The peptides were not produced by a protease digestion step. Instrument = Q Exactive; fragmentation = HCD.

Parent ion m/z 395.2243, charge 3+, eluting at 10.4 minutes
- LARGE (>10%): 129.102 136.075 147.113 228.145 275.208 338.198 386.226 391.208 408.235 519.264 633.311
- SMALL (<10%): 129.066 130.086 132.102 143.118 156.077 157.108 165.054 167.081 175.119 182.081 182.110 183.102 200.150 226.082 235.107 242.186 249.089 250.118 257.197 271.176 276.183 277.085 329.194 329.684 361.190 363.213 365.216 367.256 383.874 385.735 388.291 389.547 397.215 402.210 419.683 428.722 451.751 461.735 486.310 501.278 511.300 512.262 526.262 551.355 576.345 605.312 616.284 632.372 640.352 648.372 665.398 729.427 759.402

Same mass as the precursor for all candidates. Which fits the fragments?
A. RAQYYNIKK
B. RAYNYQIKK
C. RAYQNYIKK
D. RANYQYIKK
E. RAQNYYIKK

C, RAYQNYIKK.

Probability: 99%
Peak labels:
- y1-H2O, 129.102
- y1-NH3, 130.086
- immonium Y, 136.075
- y1, 147.113
- a2, 200.150
- b2, 228.145
- y2-H2O, 257.197
- y2, 275.208
- y4++, 276.183
- a3, 363.213
- y3, 388.291
- precursor-NH3+++, 389.547
- b3, 391.208
- b4, 519.264
- y4, 551.355
- a5, 605.312
- b5-NH3, 616.284
- b5, 633.311
- y5-NH3, 648.372
- y5, 665.398